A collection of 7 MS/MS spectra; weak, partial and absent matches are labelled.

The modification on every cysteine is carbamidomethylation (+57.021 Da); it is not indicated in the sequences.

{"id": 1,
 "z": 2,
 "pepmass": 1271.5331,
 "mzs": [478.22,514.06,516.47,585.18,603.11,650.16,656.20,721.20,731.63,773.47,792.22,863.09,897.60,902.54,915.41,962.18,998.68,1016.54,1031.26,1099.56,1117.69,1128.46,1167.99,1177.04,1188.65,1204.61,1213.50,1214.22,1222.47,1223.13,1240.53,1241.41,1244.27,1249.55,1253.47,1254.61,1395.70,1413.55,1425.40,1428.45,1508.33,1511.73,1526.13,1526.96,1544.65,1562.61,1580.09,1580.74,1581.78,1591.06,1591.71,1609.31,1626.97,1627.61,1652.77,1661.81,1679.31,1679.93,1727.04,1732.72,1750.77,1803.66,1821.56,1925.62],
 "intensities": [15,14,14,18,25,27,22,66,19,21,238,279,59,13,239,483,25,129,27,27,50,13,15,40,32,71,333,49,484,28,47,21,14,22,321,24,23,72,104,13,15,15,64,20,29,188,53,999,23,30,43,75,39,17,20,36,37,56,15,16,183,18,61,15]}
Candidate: (ac)-M(ox)ESDEAAAVS(ph)PQATTPSGGTGASGPK
Probability correct: 0.99
Explained peaks:
650.16	b5
656.20	y8-18
721.20	b6
792.22	b7
863.09	b8
915.41	y11
962.18	b9
1016.54	y12
1031.26	b10-98
1099.56	y13-18
1117.69	y13
1128.46	b11-98
1177.04	y25(2+)
1188.65	y14
1222.47	precursor-98(2+)
1395.70	y16-18
1413.55	y16
1425.40	b13
1428.45	b14-98
1562.61	y17-18
1580.74	y17
1627.61	b15
1652.77	y19-98
1661.81	y18-18
1732.72	y19-18
1750.77	y19
1925.62	b19

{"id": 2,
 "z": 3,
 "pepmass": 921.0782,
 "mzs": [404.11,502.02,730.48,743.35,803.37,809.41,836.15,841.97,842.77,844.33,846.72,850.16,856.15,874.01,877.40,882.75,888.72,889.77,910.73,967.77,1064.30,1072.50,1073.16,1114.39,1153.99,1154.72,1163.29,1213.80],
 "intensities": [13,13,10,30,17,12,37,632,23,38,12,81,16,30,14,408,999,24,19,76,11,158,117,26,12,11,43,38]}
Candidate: S(ph)APTT(ph)PINQNAAAAFAAVSEEERQK
Probability correct: 0.70
Other contenders: SAPT(ph)T(ph)PINQNAAAAFAAVSEEERQK, 0.10; S(ph)APT(ph)TPINQNAAAAFAAVSEEERQK, 0.10
These differ only in where the modification sits.
Explained peaks for the first candidate:
743.35	y21-98(3+)
841.97	y23(3+)
844.33	b8-98
888.72	precursor-98(3+)
967.77	y18(2+)
1072.50	y20(2+)
1114.39	y21-98(2+)
1163.29	y21(2+)

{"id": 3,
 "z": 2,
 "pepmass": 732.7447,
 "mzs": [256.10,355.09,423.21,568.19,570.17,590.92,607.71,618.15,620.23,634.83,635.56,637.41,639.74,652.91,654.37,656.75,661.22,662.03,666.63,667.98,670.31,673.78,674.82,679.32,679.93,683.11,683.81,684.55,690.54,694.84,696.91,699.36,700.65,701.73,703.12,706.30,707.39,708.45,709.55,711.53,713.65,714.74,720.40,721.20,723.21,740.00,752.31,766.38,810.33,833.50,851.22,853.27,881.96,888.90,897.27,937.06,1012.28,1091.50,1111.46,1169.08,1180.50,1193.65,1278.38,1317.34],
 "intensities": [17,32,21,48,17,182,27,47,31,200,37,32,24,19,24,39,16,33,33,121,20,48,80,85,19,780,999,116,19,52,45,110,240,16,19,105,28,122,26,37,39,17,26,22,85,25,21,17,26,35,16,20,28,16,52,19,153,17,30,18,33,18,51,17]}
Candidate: SVS(ph)VDS(ph)CFM(ox)EK
Probability correct: 0.98
Explained peaks:
256.10	b3-98
355.09	b4-98
423.21	y3
568.19	b5
590.92	y9-98(2+)
637.41	b6-98
639.74	y9(2+)
683.81	precursor-98(2+)
897.27	y6
1012.28	y7
1111.46	y8
1180.50	y9-98
1278.38	y9

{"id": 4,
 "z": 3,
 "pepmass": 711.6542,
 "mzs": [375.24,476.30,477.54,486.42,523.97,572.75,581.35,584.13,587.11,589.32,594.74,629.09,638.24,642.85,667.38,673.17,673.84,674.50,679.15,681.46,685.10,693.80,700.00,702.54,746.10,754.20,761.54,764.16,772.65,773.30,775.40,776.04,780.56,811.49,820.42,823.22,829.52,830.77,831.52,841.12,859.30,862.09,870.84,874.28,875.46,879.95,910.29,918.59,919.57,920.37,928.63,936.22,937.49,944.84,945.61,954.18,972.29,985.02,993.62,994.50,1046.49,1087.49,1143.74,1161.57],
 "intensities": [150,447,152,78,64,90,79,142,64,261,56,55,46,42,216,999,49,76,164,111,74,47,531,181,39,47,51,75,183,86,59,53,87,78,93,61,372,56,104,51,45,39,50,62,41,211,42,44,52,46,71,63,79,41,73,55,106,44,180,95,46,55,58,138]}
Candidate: ASS(ph)EETSSIDTNELITDLK
Probability correct: 0.50
Other contenders: AS(ph)SEETSSIDTNELITDLK, 0.50
These differ only in where the modification sits.
Explained peaks for the first candidate:
375.24	y3
476.30	y4
523.97	y9(2+)
581.35	y10(2+)
584.13	b5
589.32	y5
594.74	b11(2+)
667.38	b13-98(2+)
679.15	precursor-98(3+)
681.46	y12(2+)
702.54	y6
754.20	b7-18
772.65	b14(2+)
775.40	y14(2+)
780.56	b15-98(2+)
820.42	b15-18(2+)
829.52	b15(2+)
831.52	y7
859.30	b8
879.95	b16(2+)
937.49	b17(2+)
945.61	y8
972.29	b9
1087.49	b10
1161.57	y10

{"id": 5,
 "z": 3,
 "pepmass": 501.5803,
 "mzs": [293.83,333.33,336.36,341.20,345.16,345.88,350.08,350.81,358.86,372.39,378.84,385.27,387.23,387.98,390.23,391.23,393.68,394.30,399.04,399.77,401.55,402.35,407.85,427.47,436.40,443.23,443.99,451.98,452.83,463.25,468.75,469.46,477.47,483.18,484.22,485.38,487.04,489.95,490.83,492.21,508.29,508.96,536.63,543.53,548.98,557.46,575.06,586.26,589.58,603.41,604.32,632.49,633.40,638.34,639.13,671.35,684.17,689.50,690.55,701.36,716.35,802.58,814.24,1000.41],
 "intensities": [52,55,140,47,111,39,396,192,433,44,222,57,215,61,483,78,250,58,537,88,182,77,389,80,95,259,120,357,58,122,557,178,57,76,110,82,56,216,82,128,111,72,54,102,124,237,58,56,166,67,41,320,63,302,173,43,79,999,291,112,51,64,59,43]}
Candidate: S(ph)KSFGNLGEIGSVK
Probability correct: 0.75
Other contenders: SKS(ph)FGNLGEIGSVK, 0.20
These differ only in where the modification sits.
Explained peaks for the first candidate:
333.33	y3
336.36	y7-18(2+)
345.16	y7(2+)
358.86	b7-98(2+)
372.39	y4-18
387.23	b8-98(2+)
390.23	y4
391.23	y4 M+1
399.04	b7-18(2+)
407.85	b7(2+)
427.47	b8-18(2+)
436.40	b8(2+)
451.98	b9-98(2+)
468.75	precursor-98(3+)
508.29	b10-98(2+)
557.46	b10(2+)
603.41	b6-98
632.49	y6
633.40	y6 M+1
689.50	y7
690.55	y7 M+1
701.36	b6
716.35	b7-98
802.58	y8
814.24	b7
1000.41	b9

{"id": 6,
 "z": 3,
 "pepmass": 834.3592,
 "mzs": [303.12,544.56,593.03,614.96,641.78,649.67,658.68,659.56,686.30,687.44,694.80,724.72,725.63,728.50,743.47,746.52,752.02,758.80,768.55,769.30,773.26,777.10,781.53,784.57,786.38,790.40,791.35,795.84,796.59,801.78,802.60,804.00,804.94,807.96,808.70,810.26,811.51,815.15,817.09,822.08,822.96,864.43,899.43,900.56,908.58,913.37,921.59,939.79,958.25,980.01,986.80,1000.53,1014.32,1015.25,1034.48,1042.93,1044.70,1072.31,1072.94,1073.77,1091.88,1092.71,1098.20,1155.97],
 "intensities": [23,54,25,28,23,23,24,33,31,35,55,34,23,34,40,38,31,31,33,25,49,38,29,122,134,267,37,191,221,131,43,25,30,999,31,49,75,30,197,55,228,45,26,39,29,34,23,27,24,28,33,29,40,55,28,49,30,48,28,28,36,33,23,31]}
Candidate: AGTENGRPSSSS(ph)AANNSSSDQIQR
Probability correct: 0.30
Other contenders: AGTENGRPSSSSAANNSS(ph)SDQIQR, 0.20; AGTENGRPS(ph)SSSAANNSSSDQIQR, 0.10; AGTENGRPSSSSAANNSSS(ph)DQIQR, 0.10
These differ only in where the modification sits.
Explained peaks for the first candidate:
303.12	y2
593.03	b13-98(2+)
641.78	b13(2+)
686.30	b7
746.52	y6
801.78	precursor-98(3+)

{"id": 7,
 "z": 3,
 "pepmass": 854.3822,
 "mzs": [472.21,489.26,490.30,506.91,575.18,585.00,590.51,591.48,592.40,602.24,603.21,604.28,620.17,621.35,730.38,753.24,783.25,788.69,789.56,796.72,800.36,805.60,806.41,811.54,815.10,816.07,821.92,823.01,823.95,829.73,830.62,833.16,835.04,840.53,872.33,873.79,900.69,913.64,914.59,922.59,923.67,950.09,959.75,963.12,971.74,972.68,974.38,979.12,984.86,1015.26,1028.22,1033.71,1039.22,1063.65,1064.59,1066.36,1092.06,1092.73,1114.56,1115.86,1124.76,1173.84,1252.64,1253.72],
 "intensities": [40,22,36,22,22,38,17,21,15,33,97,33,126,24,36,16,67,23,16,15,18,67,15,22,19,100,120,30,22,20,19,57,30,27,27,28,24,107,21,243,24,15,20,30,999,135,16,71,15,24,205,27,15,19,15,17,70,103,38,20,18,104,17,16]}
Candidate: TNYGAIPTS(ph)SHAS(ph)PLVDVESLSR
Probability correct: 0.55
Other contenders: TNYGAIPTSS(ph)HAS(ph)PLVDVESLSR, 0.25; TNYGAIPT(ph)SSHAS(ph)PLVDVESLSR, 0.05
These differ only in where the modification sits.
Explained peaks for the first candidate:
489.26	b5-18
602.24	b6-18
603.21	b6-17
604.28	b6-17 M+1
620.17	b6
621.35	b6 M+1
821.92	precursor-98(3+)
872.33	y15(2+)
873.79	y16-98(2+)
922.59	y17-98(2+) or y16(2+)
971.74	y17(2+)
979.12	y18-98(2+)
1028.22	y18(2+)
1092.06	y20(2+)
1114.56	y10
1173.84	y21(2+)

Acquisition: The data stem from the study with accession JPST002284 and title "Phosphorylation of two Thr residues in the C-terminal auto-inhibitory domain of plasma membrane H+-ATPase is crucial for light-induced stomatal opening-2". The biological source of the sample is Arabidopsis thaliana. Phosphoproteome analysis of Arabidopsis guard cell protoplasts from wild type and phot1-5 phot2-1 mutant, kept under red light with or without a blue light pulse. The aim is to find which H+-ATPase sites are phosphorylated in response to blue light in a phototropin-dependent way. Protease used: trypsin. Instrument = LTQ Orbitrap. Expect fragment mass errors of up to 0.5 m/z.